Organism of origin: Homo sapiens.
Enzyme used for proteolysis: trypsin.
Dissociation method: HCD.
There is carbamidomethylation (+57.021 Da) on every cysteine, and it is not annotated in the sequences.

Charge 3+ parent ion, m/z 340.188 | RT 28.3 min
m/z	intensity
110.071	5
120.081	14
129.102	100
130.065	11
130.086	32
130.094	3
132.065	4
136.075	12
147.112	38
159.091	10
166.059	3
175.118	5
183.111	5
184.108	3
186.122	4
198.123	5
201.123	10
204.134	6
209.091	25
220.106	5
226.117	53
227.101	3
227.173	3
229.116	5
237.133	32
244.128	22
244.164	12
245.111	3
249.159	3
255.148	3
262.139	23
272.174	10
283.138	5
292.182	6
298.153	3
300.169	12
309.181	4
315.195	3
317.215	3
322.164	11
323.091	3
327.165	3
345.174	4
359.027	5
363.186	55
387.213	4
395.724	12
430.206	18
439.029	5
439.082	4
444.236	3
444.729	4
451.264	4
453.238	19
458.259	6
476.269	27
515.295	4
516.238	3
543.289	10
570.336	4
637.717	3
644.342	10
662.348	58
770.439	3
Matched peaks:
* 147.112 = y1
* 262.139 = y2
* 363.186 = y3
* 476.269 = y4
* 662.348 = y5
* 395.724 = y6^2+
* 453.238 = y7^2+
* 229.116 = b2
* 543.289 = b4
* 129.102 = y1-H2O
* 130.086 = y1-NH3
* 244.128 = y2-H2O
* 245.111 = y2-NH3
* 345.174 = y3-H2O
* 458.259 = y4-H2O
* 644.342 = y5-H2O
* 387.213 = y6-NH3^2+
* 444.236 = y7-H2O^2+
* 444.729 = y7-NH3^2+
* 201.123 = a2
* 515.295 = a4
* 272.174 = int. WL-CO
* 300.169 = int. WL
* 430.206 = int. DKW
* 159.091 = imm. W
Proposed sequence: LDKWLTDK (confident, 99%)
Explained intensity: 63% | Cleavages seen: 7 of 7 | Species: Homo sapiens | Order not shown by the fragments: none